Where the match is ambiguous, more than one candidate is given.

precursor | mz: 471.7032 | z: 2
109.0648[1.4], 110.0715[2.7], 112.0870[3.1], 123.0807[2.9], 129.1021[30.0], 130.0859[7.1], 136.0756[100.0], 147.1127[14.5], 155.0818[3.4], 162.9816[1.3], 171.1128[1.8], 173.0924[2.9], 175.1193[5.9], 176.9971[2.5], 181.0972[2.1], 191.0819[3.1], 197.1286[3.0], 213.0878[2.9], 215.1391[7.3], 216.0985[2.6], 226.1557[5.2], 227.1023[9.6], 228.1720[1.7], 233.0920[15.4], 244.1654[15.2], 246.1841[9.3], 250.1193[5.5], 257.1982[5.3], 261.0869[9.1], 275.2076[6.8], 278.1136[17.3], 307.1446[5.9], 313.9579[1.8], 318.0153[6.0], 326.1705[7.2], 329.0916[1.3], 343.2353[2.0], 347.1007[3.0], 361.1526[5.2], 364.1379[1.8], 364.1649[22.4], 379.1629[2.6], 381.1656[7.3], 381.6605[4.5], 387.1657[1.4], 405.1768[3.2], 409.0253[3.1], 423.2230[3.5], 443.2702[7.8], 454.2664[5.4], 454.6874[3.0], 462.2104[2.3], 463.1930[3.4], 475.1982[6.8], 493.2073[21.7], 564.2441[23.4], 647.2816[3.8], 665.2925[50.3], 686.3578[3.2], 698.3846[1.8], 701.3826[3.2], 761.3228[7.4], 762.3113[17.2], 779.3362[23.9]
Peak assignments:
147.11,y1 +K
307.14,y2 +C[Carbamidomethyl]
364.16,y3 +G
493.21,y4 +E
564.24,y5 +A
665.29,y6 +T
779.34,y7 +N
278.11,b2 +YN
379.16,b3 +T
129.10,y1-18
130.09,y1-17
475.20,y4-18
647.28,y6-18
761.32,y7-18
762.31,y7-17
381.17,y7-18^2+
381.66,y7-17^2+
261.09,b2-17
361.15,b3-18
250.12,a2
463.19,precursor-17^2+
155.08,TA-18 internal
173.09,TA internal
216.10,NT internal
329.09,EGC[Carbamidomethyl]-18 internal
347.10,EGC[Carbamidomethyl] internal
136.08,Y immonium
Call: YNTAEGC[Carbamidomethyl]K - 99%
Modifications: carbamidomethylation on C7
Molecular formula: C38H59N11O15S
Precursor error: +0.6 ppm
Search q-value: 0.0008
Measured neutral mass: 941.392 Da
Stretches of unproven order: none

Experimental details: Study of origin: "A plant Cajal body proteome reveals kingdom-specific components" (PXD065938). The sample was prepared from Nicotiana benthamiana. Sample conditions: material: leaf nuclear fractions and isolated Cajal bodies; extract: fluorescence-activated sorted nuclei and particles, crosslink reversed; method: label-free, Orbitrap Exploris 480, top20 HCD; pooled peak list. enzyme=trypsin. These are deconvoluted peaks, so an ion of higher charge, the precursor included, can appear at its 1+ m/z.